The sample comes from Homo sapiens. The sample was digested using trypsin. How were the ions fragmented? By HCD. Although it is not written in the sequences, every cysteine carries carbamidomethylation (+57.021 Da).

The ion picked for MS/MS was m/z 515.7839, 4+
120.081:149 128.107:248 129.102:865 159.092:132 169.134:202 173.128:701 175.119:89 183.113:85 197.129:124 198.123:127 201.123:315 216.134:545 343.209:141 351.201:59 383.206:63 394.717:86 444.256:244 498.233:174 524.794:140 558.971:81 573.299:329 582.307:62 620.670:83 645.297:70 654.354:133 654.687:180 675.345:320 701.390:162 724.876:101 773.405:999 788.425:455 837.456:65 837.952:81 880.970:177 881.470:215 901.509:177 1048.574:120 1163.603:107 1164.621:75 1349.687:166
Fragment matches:
ion	m/z
y(1)	175.119
y(3)	343.209
y(4)	444.256
y(5)	573.299
y(6)	701.390
y(6)²⁺	351.201
y(7)	788.425
y(7)²⁺	394.717
y(8)	901.509
y(9)	1048.574
y(9)²⁺	524.794
y(10)	1163.603
y(10)²⁺	582.307
y(11)	1349.687
y(11)²⁺	675.345
y(12)²⁺	724.876
y(13)²⁺	773.405
y(14)²⁺	837.456
y(15)²⁺	880.970
y(16)³⁺	620.670
y(17)³⁺	654.354
b(2)	201.123
b(2)-H2O	183.113
a(2)	173.128
internal PV-CO	169.134
internal PV	197.129
internal SK-H2O	198.123
internal SK	216.134
internal PVW	383.206
internal PVWD	498.233
imm. F	120.081
imm. W	159.092
y(17)³⁺+i	654.687
y(14)²⁺+i	837.952
y(15)²⁺+i	881.470
Peptide candidates:
1. VTVSKPVWDFLSKETPAR - very high
Theoretical neutral mass: 2059.1102 Da
Precursor mass error: -1.8 ppm
Source protein: Probable E3 ubiquitin-protein ligase DTX3 (DTX3, Q8N9I9)
Residues: 19-36
Species: Homo sapiens
Neutral mass: 2059.106 Da